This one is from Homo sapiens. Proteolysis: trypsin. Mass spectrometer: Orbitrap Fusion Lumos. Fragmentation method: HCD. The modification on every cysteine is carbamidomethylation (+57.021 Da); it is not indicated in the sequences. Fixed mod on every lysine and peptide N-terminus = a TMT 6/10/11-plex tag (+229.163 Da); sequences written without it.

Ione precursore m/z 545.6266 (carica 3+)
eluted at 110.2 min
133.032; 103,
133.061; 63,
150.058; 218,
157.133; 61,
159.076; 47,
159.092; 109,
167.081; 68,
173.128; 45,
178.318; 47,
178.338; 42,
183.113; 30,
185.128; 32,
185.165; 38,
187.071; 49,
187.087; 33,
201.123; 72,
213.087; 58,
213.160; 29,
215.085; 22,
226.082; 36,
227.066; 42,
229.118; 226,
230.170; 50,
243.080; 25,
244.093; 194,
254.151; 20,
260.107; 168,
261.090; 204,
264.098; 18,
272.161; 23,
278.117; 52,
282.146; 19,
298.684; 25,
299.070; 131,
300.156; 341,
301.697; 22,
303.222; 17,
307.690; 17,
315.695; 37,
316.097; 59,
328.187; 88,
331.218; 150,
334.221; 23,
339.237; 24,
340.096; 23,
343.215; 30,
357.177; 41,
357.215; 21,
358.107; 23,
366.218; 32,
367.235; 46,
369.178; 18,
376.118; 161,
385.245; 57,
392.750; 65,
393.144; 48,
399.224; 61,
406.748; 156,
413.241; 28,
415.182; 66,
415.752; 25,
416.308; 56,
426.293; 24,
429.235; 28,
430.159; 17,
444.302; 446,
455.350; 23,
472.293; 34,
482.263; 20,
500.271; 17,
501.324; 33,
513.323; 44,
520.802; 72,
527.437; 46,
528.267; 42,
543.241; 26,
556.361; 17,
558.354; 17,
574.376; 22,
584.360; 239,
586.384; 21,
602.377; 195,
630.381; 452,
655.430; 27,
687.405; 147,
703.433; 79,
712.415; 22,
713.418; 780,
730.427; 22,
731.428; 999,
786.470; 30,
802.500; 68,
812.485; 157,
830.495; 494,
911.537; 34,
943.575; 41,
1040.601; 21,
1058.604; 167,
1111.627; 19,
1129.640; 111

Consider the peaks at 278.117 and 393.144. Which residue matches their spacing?
The residue matching the gap of 115.027 is aspartate (D), residue mass 115.027.

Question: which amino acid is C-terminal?
Methionine (M)

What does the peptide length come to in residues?
12 residues long.

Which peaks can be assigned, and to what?
150.06,y1+
278.12,y2+
393.14,y3+
331.22,b1+
444.30,b2+
630.38,b3+
731.43,b4+
830.50,b5+
943.58,b6+
1058.60,b7+
1129.64,b8+
260.11,y2-H2O+
261.09,y2-NH3+
376.12,y3-NH3+
426.29,b2-H2O+
713.42,b4-H2O+
812.49,b5-H2O+
1040.60,b7-H2O+
1111.63,b8-H2O+
303.22,a1+
416.31,a2+
703.43,a4+
802.50,a5+
157.13,int(AI-CO)
159.08,int(DA-CO)
173.13,int(TV-CO)
183.11,int(TV-H2O)
185.13,int(AI)
185.17,int(VL-CO)
187.07,int(DA)
201.12,int(TV)
213.16,int(VL)
229.12,int(LD)
244.09,int(DQ)
300.16,int(LDA)
328.19,int(VLD)
357.18,int(IDQ)
399.22,int(VLDA)
413.24,int(LDAI)
415.18,int(DAID)
429.24,int(TVLD)
159.09,imm(W)
230.17,intact tag

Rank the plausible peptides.
TLWTVLDAIDQM - 0.99

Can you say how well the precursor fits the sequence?
Calculated m/z: 545.6269; error: -0.5 ppm.